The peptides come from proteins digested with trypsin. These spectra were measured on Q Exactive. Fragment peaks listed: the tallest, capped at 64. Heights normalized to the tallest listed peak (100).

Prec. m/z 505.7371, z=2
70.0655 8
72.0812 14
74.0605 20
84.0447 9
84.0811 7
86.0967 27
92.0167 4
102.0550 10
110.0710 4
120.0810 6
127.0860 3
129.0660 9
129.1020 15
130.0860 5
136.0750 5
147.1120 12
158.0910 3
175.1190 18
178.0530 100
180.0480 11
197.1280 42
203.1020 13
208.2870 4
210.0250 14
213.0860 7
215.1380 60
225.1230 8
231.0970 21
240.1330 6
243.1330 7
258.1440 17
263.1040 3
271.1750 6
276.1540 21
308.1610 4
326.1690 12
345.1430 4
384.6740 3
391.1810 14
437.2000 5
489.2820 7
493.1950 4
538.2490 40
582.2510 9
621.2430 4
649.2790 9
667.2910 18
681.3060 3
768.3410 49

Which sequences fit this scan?
EITEFDEK
Chance of being right: 99%

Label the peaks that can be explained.
| m/z | ion |
|---|---|
| 74.0605 | imm(T) |
| 84.0447 | imm(E-H2O) |
| 84.0811 | imm(K-NH3) |
| 86.0967 | imm(L/I) |
| 102.0550 | a1 |
| 120.0810 | imm(F) |
| 129.1020 | y1-H2O |
| 130.0860 | y1-NH3 |
| 147.1120 | y1 |
| 203.1020 | internal TE-CO |
| 213.0860 | internal TE-H2O |
| 215.1380 | a2 |
| 225.1230 | b2-H2O |
| 231.0970 | internal TE |
| 243.1330 | b2 |
| 258.1440 | y2-H2O |
| 263.1040 | internal FD |
| 276.1540 | y2 |
| 326.1690 | b3-H2O |
| 384.6740 | y6²⁺ |
| 391.1810 | y3 |
| 493.1950 | internal TEFD |
| 538.2490 | y4 |
| 649.2790 | y5-H2O |
| 667.2910 | y5 |
| 768.3410 | y6 |

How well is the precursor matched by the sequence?
theoretical_mz=505.7375; error=-0.8 ppm.

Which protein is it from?
Peptide deformylase (def, A0A9R0UDY4), residues 20 to 27.